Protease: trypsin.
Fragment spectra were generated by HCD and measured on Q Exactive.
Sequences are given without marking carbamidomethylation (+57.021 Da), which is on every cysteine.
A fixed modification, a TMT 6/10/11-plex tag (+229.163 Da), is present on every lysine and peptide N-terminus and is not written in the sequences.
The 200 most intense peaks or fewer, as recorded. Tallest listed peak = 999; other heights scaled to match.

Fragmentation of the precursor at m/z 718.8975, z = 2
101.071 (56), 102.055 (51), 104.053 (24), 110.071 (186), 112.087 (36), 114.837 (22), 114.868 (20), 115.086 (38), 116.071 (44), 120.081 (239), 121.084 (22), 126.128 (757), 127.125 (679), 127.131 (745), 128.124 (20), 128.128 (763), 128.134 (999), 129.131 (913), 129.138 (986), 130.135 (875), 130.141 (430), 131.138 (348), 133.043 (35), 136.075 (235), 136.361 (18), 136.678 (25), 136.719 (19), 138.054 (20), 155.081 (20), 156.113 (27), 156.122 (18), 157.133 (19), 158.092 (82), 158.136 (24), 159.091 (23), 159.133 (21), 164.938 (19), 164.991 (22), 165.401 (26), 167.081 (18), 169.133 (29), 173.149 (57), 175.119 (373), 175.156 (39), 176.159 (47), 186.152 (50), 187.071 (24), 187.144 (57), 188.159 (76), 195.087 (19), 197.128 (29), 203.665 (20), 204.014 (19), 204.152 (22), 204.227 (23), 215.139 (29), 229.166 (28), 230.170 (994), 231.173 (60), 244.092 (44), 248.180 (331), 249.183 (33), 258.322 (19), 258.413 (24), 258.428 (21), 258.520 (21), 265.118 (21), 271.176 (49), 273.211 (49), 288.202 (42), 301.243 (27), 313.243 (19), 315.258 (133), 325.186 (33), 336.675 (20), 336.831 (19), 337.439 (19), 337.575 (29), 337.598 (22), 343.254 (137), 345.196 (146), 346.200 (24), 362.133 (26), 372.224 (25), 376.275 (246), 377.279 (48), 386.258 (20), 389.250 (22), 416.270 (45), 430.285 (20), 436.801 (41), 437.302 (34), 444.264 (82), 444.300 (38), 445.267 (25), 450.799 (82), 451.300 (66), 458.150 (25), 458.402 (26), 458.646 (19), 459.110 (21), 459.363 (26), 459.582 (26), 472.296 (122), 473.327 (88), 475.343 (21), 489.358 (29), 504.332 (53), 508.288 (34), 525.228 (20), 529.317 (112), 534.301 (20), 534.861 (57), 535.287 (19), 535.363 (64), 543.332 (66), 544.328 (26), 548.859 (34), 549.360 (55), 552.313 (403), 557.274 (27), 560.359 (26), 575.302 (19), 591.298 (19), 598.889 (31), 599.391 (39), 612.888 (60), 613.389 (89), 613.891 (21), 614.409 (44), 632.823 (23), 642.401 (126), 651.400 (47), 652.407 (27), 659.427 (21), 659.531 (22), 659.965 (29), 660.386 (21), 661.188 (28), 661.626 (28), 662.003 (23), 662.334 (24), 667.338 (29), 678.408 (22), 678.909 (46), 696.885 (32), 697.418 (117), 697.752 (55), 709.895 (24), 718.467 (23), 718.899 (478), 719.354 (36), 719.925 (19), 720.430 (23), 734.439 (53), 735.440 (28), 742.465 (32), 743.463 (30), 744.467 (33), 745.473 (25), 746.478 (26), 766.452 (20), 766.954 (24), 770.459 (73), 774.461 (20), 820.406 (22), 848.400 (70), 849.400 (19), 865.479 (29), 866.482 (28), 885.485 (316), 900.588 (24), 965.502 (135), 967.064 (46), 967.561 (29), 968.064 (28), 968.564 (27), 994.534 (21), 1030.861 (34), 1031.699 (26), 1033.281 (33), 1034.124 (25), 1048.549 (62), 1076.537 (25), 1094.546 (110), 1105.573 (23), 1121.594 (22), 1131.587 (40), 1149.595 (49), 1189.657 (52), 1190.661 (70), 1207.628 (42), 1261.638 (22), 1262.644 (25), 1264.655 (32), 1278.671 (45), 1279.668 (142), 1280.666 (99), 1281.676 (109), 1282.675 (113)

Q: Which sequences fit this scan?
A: IEGLQDYTIR
Confidence: 99%
Alternatives: none found

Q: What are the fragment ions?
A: y(1) (175.119), y(2) (288.202), y(3) (389.250), y(4) (552.313), y(5) (667.338), y(8) (965.502), y(9) (1094.546), b(1) (343.254), b(2) (472.296), b(3) (529.317), b(4) (642.401), b(5) (770.459), b(6) (885.485), b(7) (1048.549), b(8) (1149.595), y(1)-NH3 (158.092), y(2)-NH3 (271.176), y(3)-NH3 (372.224), y(4)-H2O (534.301), y(4)-NH3 (535.287), y(9)-H2O (1076.537), b(8)-H2O (1131.587), a(1) (315.258), a(2) (444.300), a(4) (614.409), a(5) (742.465), a(8) (1121.594), p-H2O^2 (709.895), p^2 (718.899), Imm-Q (101.071), Imm-E (102.055), Imm-R-NH3 (112.087), Imm-Y (136.075), cleaved tag (230.170), tag reporter (126.128), tag reporter (127.125), tag reporter (127.131), tag reporter (128.124), tag reporter (128.128), tag reporter (128.134), tag reporter (129.131), tag reporter (129.138), tag reporter (130.135), tag reporter (130.141), tag reporter (131.138), cleaved tag M+1 (231.173), a(5) M+1 (743.463)

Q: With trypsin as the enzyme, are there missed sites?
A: No, none.

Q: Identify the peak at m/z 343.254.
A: m/z 343.254 is assigned as b(1), that is, the first residue (I), charge 1+.

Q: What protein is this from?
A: LOC72520 protein (LOC72520, Q811J2), residues 460 to 469.

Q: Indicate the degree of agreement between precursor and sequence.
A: Error in ppm: -4.8 (calculated m/z 718.9010).